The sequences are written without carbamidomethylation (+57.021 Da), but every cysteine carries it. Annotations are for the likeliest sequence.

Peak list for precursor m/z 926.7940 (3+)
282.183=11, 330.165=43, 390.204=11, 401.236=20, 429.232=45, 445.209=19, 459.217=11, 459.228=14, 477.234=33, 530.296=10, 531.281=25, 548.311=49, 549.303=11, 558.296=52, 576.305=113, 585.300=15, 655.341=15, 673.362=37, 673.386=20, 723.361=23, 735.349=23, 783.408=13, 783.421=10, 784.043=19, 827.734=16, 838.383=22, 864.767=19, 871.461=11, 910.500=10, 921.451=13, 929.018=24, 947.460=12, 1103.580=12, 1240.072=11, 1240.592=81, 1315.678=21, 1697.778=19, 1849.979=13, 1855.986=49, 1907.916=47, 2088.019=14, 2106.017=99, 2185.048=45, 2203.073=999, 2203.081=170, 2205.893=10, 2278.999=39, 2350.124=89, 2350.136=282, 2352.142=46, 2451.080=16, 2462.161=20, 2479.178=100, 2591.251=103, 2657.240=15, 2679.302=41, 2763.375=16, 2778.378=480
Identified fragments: 723.361 [y(5)+], 838.383 [y(6)+ +D], 1697.778 [y(13)+], 1907.916 [y(15)+ +PI], 2106.017 [y(17)+ +PT], 2203.073 [y(18)+ +P], 2350.136 [y(19)+ +F], 2479.178 [y(20)+ +E], 2679.302 [y(22)+ +SL], 429.232 [b(4)+], 576.305 [b(5)+ +F], 673.362 [b(6)+ +P], 871.461 [b(8)+ +PT], 2088.019 [y(17)-H2O+], 2185.048 [y(18)-H2O+], 2462.161 [y(20)-NH3+], 282.183 [b(3)-H2O+], 558.296 [b(5)-H2O+], 655.341 [b(6)-H2O+], 401.236 [a(4)+], 548.311 [a(5)+], 2778.378 [p+], 330.165 [internal SLE], 390.204 [internal LEF], 477.234 [internal SLEF]
Likeliest peptide: VSLEFPPTPIHQYFNGIDHFYTR
Confidence in the match: highly likely, 90%
PTMs: none | Calculated mass: 2777.3602 Da | Precursor error: -0.0 ppm | Cleavages seen: 9 of 22

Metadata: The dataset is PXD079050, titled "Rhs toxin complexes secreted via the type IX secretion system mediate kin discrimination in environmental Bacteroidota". Organism: Chryseobacterium nematophagum. Sample conditions: material: culture supernatant (secreted proteins); genotype: wild type; time: overnight culture; extract: TCA precipitation. The enzyme used for digestion was trypsin. Note that the instrument was timsTOF HT.